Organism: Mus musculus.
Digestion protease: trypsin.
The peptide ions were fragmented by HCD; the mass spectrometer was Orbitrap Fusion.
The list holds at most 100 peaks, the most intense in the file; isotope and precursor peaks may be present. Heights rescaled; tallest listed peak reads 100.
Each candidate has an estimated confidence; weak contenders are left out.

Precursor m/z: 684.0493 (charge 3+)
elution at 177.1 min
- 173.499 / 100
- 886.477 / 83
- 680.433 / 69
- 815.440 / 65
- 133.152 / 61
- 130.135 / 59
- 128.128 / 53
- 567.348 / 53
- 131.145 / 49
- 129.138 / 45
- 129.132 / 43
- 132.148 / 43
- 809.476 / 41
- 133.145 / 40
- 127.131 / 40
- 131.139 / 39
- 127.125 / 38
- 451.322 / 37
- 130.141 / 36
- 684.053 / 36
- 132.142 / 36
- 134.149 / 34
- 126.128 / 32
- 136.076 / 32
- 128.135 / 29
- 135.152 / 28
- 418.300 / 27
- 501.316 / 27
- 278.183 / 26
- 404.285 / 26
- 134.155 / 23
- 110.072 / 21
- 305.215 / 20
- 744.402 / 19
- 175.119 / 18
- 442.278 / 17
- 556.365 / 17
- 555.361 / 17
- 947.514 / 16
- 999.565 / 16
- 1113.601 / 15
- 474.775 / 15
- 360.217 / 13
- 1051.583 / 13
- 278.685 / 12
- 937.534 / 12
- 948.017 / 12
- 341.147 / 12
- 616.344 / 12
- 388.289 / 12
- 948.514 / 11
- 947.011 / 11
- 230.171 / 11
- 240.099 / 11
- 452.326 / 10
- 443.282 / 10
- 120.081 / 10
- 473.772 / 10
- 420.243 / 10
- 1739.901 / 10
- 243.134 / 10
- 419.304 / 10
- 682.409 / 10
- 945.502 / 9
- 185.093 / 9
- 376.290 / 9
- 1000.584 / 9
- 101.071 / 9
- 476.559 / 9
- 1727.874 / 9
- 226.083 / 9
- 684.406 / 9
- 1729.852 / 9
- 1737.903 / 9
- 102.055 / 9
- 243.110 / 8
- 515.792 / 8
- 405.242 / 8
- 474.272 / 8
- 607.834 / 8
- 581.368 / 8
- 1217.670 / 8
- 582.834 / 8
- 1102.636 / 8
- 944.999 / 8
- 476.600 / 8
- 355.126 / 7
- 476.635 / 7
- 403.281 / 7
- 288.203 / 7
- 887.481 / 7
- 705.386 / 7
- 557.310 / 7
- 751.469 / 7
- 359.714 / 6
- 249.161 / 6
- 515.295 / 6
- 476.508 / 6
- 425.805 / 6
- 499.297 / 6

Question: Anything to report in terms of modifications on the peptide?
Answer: Yes. Modification list: a TMTpro tag on the N-terminus.

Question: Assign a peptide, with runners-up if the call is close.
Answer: (tmtpro)-VYLEQNLAAQDNVLR, high, 99%

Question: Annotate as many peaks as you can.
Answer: Imm-Q at 101.071 | Imm-E at 102.055 | reporter at 126.128 | reporter at 127.125 | reporter at 127.131 | reporter at 128.128 | reporter at 128.135 | reporter at 129.132 | reporter at 129.138 | reporter at 130.135 | reporter at 130.141 | reporter at 131.139 | reporter at 131.145 | reporter at 132.142 | reporter at 132.148 | reporter at 133.145 | reporter at 133.152 | reporter at 134.149 | reporter at 134.155 | reporter at 135.152 | Imm-Y at 136.076 | y(1)+ at 175.119 | int QN at 243.110 | int LE at 243.134 | y(2)+ at 288.203 | tag ion at 305.215 | a(1)+ at 376.290 | b(1)+ at 404.285 | y(4)+ at 501.316 | y(10)++ at 557.310 | b(2)+ at 567.348 | y(5)+ at 616.344 | b(3)+ at 680.433 | prec+++ at 684.053 | y(6)+ at 744.402 | b(4)+ at 809.476 | y(7)+ at 815.440 | y(8)+ at 886.477 | y(8)+ isotope at 887.481 | b(5)+ at 937.534 | y(9)+ at 999.565 | b(6)+ at 1051.583 | y(10)+ at 1113.601

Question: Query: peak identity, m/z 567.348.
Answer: Ion: b(2)+. m/z: 567.348. Corresponds to the first 2 residues (VY), charge 1+.

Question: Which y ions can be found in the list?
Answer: y1, y2, y4, y5, y6, y7, y8, y9 and y10.

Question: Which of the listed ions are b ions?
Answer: b1, b2, b3, b4, b5 and b6.

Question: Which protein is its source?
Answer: Tyrosine-protein phosphatase non-receptor type 23 (Ptpn23, Q6PB44), residues 616 to 630.